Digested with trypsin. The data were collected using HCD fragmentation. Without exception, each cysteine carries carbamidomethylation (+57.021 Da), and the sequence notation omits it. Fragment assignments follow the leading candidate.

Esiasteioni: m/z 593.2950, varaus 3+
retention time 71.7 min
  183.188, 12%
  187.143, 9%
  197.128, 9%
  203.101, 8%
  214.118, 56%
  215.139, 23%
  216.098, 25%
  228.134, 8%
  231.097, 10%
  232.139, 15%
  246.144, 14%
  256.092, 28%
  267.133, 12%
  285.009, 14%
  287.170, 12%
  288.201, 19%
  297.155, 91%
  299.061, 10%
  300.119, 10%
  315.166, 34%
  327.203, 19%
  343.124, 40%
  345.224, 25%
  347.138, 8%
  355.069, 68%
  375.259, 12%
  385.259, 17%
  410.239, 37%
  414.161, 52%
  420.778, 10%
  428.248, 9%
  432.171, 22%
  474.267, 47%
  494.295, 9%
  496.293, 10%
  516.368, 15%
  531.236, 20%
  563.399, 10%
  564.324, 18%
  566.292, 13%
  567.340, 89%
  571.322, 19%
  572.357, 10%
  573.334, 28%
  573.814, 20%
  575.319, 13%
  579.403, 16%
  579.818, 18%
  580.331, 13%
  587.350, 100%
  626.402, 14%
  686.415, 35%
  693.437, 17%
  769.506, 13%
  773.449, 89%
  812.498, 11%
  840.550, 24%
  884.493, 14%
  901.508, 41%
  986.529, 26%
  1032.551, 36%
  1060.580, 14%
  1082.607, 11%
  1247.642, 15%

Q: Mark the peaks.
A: 232.139 (y2+); 345.224 (y3+); 474.267 (y4+); 587.350 (y5+); 686.415 (y6+); 773.449 (y7+); 901.508 (y8+); 1032.551 (y9+); 1247.642 (y11+); 432.171 (b4+); 531.236 (b5+); 884.493 (y8-NH3+); 256.092 (b2-H2O+); 343.124 (b3-H2O+); 414.161 (b4-H2O+); 297.155 (VSQ-H2O internal); 315.166 (VSQ internal); 347.138 (SQM internal); 428.248 (QSVI internal)

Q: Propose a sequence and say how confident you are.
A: (+43.01)-TESAVSQMQSVIELGR
Conf.: 99%

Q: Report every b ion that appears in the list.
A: b4 and b5.

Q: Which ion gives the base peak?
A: m/z 587.350 = y5+; the last 5 residues (IELGR), charge 1+.